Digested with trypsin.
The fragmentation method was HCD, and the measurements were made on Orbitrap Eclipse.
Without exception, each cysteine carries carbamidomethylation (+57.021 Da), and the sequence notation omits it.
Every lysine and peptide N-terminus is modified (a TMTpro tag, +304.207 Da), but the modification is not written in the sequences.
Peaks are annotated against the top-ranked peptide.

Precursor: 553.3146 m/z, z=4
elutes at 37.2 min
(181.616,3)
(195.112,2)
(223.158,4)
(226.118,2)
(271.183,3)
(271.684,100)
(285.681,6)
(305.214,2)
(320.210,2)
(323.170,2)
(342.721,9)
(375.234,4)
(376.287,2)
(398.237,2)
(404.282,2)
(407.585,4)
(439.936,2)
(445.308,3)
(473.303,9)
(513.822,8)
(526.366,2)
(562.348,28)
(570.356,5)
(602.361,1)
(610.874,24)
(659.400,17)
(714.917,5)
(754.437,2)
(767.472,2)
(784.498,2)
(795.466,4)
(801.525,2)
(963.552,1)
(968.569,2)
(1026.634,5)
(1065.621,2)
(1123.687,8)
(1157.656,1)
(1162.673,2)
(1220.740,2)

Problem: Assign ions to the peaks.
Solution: y7²⁺ = 562.348, y8²⁺ = 610.874, y9²⁺ = 659.400, b2-H3PO4 = 473.303, y7 = 1123.687, y6²⁺ = 513.822, y10-NH3²⁺ = 714.917, y6 = 1026.634, b3-H3PO4 = 570.356, b5-H3PO4 = 795.466, y8³⁺ = 407.585, y7³⁺ = 375.234, b1 = 404.282, y9³⁺ = 439.936, internal PP = 195.112, y4 = 801.525, internal PQ = 226.118, a1 = 376.287, y8 = 1220.740, tag ion = 305.214, internal PPQ = 323.170, y4-NH3 = 784.498, y8-NH3²⁺ = 602.361

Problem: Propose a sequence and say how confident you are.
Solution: VS(ph)PPQPPPPQPPRK - almost certain

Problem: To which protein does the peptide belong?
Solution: Isoform 5 of Splicing factor 1 (SF1, Q15637-5), residues 111 to 124.